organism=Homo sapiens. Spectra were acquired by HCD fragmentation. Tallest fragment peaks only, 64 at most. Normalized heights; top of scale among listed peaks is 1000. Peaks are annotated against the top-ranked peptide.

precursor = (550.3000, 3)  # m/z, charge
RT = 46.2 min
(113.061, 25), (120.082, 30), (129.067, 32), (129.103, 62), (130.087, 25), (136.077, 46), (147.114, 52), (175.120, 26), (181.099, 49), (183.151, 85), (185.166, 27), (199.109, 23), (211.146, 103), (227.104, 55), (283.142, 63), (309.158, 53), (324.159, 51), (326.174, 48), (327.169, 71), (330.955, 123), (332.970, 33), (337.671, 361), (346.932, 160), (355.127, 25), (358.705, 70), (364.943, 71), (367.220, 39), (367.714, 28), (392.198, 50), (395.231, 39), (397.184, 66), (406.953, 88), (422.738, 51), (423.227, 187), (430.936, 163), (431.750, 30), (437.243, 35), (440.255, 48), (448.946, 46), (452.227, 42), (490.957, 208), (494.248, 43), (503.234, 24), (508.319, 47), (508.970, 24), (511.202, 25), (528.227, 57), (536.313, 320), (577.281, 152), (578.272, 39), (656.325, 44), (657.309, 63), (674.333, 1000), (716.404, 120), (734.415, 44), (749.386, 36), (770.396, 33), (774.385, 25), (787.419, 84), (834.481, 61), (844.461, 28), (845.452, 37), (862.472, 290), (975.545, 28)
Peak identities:
147.114 → y1
392.198 → y3
577.281 → y5
674.333 → y6
337.671 → y6^2
787.419 → y7
211.146 → b2
437.243 → b4
536.313 → b5
734.415 → b7
862.472 → b8
129.103 → y1-18
130.087 → y1-17
503.234 → y4-17
657.309 → y6-17
770.396 → y7-17
716.404 → b7-18
844.461 → b8-18
845.452 → b8-17
183.151 → a2
508.319 → a5
834.481 → a8
181.099 → int PT-18
199.109 → int PT
227.104 → int PE
283.142 → int PGQ
309.158 → int PTQ-18
324.159 → int PPE
326.174 → int PEV
327.169 → int PTQ
397.184 → int PGQN
423.227 → int PPEV
440.255 → int PTQL
528.227 → int PGQNM
Sequence: LPPEVPTQLPGQNMK
Confidence in the match: very strong
PTMs: none; Theoretical neutral mass: 1647.8654 Da; Precursor mass error: +7.7 ppm; Explained intensity: 70%; Source protein: 6-phosphofructo-2-kinase/fructose-2,6-bisphosphatase 3 (PFKFB3, Q16875); Position in protein: 494-508; Species: Homo sapiens; Measured neutral mass: 1647.878 Da; Order taken from the database: L1-P2, P3-E4, P6-T7, G11-Q12, N13-M14